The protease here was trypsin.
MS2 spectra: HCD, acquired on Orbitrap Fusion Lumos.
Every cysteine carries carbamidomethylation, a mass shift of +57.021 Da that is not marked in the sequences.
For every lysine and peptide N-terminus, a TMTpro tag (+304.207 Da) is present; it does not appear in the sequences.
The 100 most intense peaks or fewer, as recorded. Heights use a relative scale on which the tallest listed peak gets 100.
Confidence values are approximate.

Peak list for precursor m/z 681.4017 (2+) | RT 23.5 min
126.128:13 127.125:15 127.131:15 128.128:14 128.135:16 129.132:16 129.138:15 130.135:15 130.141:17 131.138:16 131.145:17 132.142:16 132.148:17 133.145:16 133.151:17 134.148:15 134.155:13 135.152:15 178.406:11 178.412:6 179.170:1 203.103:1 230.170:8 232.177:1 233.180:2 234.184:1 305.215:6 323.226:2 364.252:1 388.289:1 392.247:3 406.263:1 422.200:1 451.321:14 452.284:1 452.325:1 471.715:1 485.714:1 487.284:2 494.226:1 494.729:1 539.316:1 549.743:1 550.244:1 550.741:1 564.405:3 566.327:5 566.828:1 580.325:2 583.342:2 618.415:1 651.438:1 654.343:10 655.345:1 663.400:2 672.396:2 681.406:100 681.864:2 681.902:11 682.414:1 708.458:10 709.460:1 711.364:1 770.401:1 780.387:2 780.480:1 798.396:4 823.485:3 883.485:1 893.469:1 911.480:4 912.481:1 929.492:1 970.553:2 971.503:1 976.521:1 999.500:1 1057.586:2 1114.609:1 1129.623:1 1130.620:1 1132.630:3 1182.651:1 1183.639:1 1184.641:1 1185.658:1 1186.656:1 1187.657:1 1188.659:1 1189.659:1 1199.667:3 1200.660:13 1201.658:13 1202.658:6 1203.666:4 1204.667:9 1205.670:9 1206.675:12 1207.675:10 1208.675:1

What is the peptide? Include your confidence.
SFN(+0.98)GSLK - firm, 99%

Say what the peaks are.
- y1 +K, 451.321
- y2 +L, 564.405
- y3 +S, 651.438
- y4 +G, 708.458
- y5 +N(+0.98), 823.485
- y6 +F, 970.553
- b1 +S, 392.247
- b2 +F, 539.316
- b3 +N(+0.98), 654.343
- b4 +G, 711.364
- b5 +S, 798.396
- b6 +L, 911.480
- b5-18, 780.387
- b6-18, 893.469
- a1, 364.252
- a5, 770.401
- a6, 883.485
- precursor-18^2, 672.396
- cleaved tag, 305.215
- tag reporter, 126.128
- tag reporter, 127.125
- tag reporter, 127.131
- tag reporter, 128.128
- tag reporter, 128.135
- tag reporter, 129.132
- tag reporter, 129.138
- tag reporter, 130.135
- tag reporter, 130.141
- tag reporter, 131.138
- tag reporter, 131.145
- tag reporter, 132.142
- tag reporter, 132.148
- tag reporter, 133.145
- tag reporter, 133.151
- tag reporter, 134.148
- tag reporter, 134.155
- tag reporter, 135.152
- y1 13C, 452.325
- b3 13C, 655.345
- y4 13C, 709.460
- b6 13C, 912.481

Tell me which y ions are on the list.
y1, y2, y3, y4, y5 and y6.

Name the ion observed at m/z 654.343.
At m/z 654.343 the ion is b3, which denotes the first 3 residues (SFN), charge 1+.

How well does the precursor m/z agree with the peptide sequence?
The theoretical value, m/z 681.3997, yields a relative error of +3.0 ppm.